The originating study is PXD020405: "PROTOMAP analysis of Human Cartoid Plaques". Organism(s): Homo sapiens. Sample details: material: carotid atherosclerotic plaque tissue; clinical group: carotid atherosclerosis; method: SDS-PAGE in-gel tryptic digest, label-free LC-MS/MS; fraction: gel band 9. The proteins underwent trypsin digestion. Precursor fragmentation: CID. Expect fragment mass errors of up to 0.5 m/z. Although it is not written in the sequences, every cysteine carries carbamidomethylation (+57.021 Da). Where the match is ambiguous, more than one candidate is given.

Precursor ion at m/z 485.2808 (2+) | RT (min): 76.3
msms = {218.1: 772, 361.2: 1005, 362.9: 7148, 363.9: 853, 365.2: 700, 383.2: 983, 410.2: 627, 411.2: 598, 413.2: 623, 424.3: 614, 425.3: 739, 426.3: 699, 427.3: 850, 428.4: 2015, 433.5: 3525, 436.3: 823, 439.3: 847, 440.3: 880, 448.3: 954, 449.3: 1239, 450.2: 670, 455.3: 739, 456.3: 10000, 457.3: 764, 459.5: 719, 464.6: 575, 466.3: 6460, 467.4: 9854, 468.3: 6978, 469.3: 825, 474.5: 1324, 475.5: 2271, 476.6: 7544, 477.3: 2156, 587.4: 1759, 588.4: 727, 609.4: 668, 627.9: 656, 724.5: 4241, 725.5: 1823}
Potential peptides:
1. NMHLLTLK (99%)
Modifications: none
Elemental formula: C43H76N12O11S
Calculated monoisotopic mass: 968.5477 Da
Mass error: -0.7 ppm
Matched intensity: 35%
Protein: Microfibril-associated glycoprotein 4 (MFAP4, P55083)
Location: 116-123
Measured neutral mass: 968.547 Da
Cleavage: one end was not made by the enzyme
Order taken from the database: T6-K8
What each peak is:
| m/z | ion |
|---|---|
| 218.1 | a2 |
| 361.2 | y3 |
| 362.9 | y6++ |
| 365.2 | b3-H2O |
| 383.2 | b3 |
| 428.4 | y7++ |
| 474.5 | y4 |
| 476.6 | parent-H2O++ |
| 587.4 | y5 |
| 588.4 | y5 isotope |
| 609.4 | b5 |
| 724.5 | y6 |
| 725.5 | y6 isotope |